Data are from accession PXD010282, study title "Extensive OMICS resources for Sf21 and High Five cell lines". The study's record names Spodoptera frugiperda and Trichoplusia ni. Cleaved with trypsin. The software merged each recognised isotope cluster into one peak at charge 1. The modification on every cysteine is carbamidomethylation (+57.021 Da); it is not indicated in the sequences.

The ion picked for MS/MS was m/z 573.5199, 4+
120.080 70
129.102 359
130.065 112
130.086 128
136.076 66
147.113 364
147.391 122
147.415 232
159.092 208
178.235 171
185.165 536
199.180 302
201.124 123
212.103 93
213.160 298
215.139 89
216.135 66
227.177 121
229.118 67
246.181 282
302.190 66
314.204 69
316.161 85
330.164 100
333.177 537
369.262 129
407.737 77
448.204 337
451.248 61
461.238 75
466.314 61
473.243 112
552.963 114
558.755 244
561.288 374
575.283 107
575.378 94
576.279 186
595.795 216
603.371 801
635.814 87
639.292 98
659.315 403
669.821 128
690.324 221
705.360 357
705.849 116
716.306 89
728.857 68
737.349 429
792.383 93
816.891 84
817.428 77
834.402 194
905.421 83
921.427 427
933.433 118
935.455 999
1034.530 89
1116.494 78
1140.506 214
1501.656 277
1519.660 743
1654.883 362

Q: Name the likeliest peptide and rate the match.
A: SKQEWLANGHGEYTEIDGEK
Confidence in the match: 99%

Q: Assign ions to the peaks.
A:
y(1)	147.113
y(3)	333.177
y(4)	448.204
y(5)	561.288
y(6)	690.324
y(10)	1140.506
y(11) 2+	639.292
y(14)	1519.660
y(15) 2+	816.891
b(2)	216.135
b(4)	473.243
b(5)	659.315
b(5) 2+	330.164
b(10) 2+	576.279
y(1)-H2O	129.102
y(1)-NH3	130.086
y(13)-NH3 2+	716.306
y(14)-H2O	1501.656
b(11)-H2O 2+	595.795
immonium Y	136.076
immonium W	159.092

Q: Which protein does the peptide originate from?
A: Thioredoxin domain-containing protein 9 (LOC113491665, A0A7E5V8D0, Trichoplusia ni), residues 48 to 67.

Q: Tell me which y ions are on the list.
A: y1, y3, y4, y5, y6, y10, y11, y14 and y15.

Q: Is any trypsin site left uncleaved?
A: Yes, 1; the enzyme did not cut after K2.